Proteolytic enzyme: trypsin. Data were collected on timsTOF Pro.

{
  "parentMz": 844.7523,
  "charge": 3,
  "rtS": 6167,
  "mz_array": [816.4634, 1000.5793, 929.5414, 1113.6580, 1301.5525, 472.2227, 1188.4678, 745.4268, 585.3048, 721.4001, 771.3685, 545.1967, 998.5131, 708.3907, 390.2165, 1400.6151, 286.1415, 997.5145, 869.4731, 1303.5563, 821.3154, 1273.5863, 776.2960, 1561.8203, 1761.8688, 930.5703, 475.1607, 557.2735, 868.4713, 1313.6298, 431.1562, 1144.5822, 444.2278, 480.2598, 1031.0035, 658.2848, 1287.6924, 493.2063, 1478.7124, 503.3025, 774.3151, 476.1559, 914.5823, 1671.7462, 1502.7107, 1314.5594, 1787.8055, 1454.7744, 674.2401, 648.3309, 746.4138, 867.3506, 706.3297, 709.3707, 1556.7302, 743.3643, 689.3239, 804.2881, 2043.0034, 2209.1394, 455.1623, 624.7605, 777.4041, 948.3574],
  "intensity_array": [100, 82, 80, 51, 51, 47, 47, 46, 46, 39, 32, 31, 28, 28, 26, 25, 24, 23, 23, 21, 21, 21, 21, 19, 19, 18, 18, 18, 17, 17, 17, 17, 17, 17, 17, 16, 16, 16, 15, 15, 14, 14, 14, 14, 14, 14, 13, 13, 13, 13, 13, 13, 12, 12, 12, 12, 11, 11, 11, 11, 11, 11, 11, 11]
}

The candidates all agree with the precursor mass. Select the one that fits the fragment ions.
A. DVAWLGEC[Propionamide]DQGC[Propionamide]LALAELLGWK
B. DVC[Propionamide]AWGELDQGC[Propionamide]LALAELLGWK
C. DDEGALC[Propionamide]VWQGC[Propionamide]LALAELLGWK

A, which is DVAWLGEC[Propionamide]DQGC[Propionamide]LALAELLGWK. Matched b and y ions: 15 for A, 9 for B and 9 for C.

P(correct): 0.99
What each peak is: 286.1415 (b3); 390.2165 (y3); 444.2278 (a4); 472.2227 (b4); 475.1607 (int(C[Propionamide]DQG)); 503.3025 (y4); 585.3048 (b5); 745.4268 (y6); 771.3685 (b7); 816.4634 (y7); 929.5414 (y8); 1000.5793 (y9); 1031.0035 (y18 2+); 1113.6580 (y10); 1287.6924 (y11); 1454.7744 (y13-H2O); 1761.8688 (y15); 1787.8055 (b16); 2043.0034 (y18-H2O)